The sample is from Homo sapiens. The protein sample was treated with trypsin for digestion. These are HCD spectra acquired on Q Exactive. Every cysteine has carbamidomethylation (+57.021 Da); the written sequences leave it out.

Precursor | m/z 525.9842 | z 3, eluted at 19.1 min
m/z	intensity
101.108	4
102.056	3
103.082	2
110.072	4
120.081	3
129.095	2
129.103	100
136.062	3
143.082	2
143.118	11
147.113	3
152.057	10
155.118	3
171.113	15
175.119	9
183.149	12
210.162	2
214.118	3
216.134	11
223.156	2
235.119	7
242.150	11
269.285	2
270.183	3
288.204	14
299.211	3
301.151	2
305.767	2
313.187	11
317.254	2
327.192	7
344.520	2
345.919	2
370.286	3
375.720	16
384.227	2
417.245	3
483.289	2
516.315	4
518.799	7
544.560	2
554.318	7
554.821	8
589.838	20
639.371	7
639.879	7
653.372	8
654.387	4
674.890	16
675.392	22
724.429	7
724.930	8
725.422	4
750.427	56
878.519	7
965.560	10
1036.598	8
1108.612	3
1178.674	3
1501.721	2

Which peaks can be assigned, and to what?
175.119 (y1), 288.204 (y2), 417.245 (y3), 516.315 (y4), 653.372 (y5), 327.192 (y5²⁺), 750.427 (y6), 375.720 (y6²⁺), 878.519 (y7), 965.560 (y8), 483.289 (y8²⁺), 1036.598 (y9), 518.799 (y9²⁺), 554.318 (y10²⁺), 1178.674 (y11), 589.838 (y11²⁺), 639.371 (y12²⁺), 674.890 (y13²⁺), 724.429 (y14²⁺), 299.211 (b3), 210.162 (b2-H2O), 101.108 (a1), 143.082 (int AA), 143.118 (int VA-CO), 171.113 (int VA), 214.118 (int AAA), 216.134 (int SK), 235.119 (int PH), 242.150 (int AVA), 270.183 (int VAV), 301.151 (int AAAS), 313.187 (int SKP), 384.227 (int ASKP), 102.056 (imm(E)), 110.072 (imm(H)), 554.821 (y10²⁺ M+1), 639.879 (y12²⁺ M+1), 675.392 (y13²⁺ M+1), 724.930 (y14²⁺ M+1)

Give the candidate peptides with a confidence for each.
KVAVAAASKPHVEIR - 99%